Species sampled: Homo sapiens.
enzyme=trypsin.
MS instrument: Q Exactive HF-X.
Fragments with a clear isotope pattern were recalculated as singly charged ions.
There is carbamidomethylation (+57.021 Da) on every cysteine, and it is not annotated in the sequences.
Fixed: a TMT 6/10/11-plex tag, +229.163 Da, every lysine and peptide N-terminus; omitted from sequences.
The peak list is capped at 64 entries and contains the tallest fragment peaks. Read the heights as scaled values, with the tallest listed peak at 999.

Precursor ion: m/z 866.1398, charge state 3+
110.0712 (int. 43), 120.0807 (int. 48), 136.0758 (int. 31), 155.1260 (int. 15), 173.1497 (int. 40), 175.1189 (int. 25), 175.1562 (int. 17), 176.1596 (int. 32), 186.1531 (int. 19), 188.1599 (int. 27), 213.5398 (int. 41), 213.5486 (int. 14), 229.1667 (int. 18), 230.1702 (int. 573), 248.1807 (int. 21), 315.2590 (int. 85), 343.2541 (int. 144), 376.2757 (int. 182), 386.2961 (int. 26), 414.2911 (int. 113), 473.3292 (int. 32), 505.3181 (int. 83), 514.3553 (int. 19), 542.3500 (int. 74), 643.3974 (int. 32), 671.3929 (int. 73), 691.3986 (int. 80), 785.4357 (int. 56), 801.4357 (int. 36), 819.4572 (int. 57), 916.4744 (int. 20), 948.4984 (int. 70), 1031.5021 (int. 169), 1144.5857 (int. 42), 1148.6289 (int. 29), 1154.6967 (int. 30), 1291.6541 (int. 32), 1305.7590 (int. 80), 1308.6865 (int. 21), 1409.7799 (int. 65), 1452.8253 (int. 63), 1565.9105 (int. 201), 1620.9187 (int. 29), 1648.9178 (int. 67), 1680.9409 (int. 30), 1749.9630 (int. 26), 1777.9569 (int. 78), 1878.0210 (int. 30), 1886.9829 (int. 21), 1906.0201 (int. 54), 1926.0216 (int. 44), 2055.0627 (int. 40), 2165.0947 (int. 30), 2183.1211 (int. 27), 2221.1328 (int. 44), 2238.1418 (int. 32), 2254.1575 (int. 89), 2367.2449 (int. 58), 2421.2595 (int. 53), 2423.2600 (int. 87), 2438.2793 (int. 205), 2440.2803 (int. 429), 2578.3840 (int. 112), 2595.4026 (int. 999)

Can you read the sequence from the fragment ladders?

The neutral mass calculated from the precursor m/z 866.1398 and charge 3+ is 2595.398 Da.

Reading from the C-terminal end, the y series starts at water plus a proton (19.018):
y1 376.2757: +357.2579 = K(+229.16)
y2 505.3181: +129.0424 = E
y3 691.3986: +186.0805 = W
y4 819.4572: +128.0586 = Q
y5 948.4984: +129.0412 = E
y6 1305.7590: +357.2606 = K(+229.16)
y7 1452.8253: +147.0663 = F
y8 1565.9105: +113.0852 = L/I
y9 1680.9409: +115.0304 = D
y11 1926.0216: +245.0807 = a gap consistent with M + N
y12 2055.0627: +129.0411 = E
y13 2183.1211: +128.0584 = Q
y14 2254.1575: +71.0364 = A
From the end of the y ladder to the whole peptide (MH+): 342.25 = L/I with the terminal +229.16

The b series is read from the N-terminus and starts from a proton (1.007):
b1 343.2541: +342.2468 = L/I with the terminal +229.16
b2 414.2911: +71.0370 = A
b3 542.3500: +128.0589 = Q
b4 671.3929: +129.0429 = E
b5 785.4357: +114.0428 = N
b6 916.4744: +131.0387 = M
b7 1031.5021: +115.0277 = D
b8 1144.5857: +113.0836 = L/I
b9 1291.6541: +147.0684 = F
b10 1648.9178: +357.2637 = K(+229.16)
b11 1777.9569: +129.0391 = E
b12 1906.0201: +128.0632 = Q
b14 2221.1328: +315.1127 = a gap consistent with E + W
The gap from the last b ion to the whole peptide (MH+, less water) is 357.26, which corresponds to K(+229.16)

Match: LAQENMDLFKEQWEK, calculated mass 2595.398 Da. Telling L from I takes more than these masses.

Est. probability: 0.99
Peaks accounted for:
120.0807	F immonium
230.1702	intact tag
315.2590	a1
343.2541	b1
376.2757	y1
386.2961	a2
414.2911	b2
505.3181	y2
514.3553	a3
542.3500	b3
643.3974	a4
671.3929	b4
691.3986	y3
785.4357	b5
819.4572	y4
916.4744	b6
948.4984	y5
1031.5021	b7
1144.5857	b8
1291.6541	b9
1305.7590	y6
1452.8253	y7
1565.9105	y8
1620.9187	a10
1648.9178	b10
1680.9409	y9
1749.9630	a11
1777.9569	b11
1878.0210	a12
1906.0201	b12
1926.0216	y11
2055.0627	y12
2165.0947	y13-H2O
2183.1211	y13
2221.1328	b14
2254.1575	y14